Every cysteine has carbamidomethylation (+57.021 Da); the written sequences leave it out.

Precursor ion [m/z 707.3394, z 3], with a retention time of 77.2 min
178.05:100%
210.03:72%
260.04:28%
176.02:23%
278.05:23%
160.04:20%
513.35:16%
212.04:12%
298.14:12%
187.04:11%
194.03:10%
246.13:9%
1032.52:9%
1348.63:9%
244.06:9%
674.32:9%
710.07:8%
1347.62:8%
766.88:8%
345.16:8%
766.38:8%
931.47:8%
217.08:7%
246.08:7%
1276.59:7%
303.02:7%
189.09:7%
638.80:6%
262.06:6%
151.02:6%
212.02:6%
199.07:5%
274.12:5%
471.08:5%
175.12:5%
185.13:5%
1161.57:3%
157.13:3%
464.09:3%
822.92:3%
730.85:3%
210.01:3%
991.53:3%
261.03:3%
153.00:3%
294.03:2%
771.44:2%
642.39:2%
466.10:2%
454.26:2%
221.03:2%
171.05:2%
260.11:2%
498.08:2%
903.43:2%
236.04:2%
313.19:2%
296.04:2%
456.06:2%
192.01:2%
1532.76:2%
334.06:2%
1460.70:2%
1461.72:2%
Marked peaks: 175.12 (y1), 513.35 (y4), 642.39 (y5), 771.44 (y6), 931.47 (y7), 1032.52 (y8), 1161.57 (y9), 1276.59 (y10), 638.80 (y10++), 1347.62 (y11), 674.32 (y11++), 1460.70 (y12), 730.85 (y12++), 766.38 (y13++), 822.92 (y14++), 217.08 (b2), 313.19 (y5-NH3++), 199.07 (b2-H2O), 298.14 (b3-H2O), 189.09 (a2), 345.16 (int. CIA), 766.88 (y13++ 13C), 1348.63 (y11 13C)
Assignment: DTVCIALADETCEEPKIR
Confidence: 0.99
Mods: only the fixed ones
Error: +1.8 ppm
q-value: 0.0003
Order not shown by the fragments: D1-T2, V3-C4, P15-I17

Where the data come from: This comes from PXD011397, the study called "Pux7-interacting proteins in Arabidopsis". Organism: Arabidopsis thaliana. Recorded for this sample: material: seedlings; medium: liquid GM medium; extract: GFP-Trap pull-down eluate. The enzyme used for digestion was trypsin. Note that the data were acquired on Q Exactive with HCD fragmentation.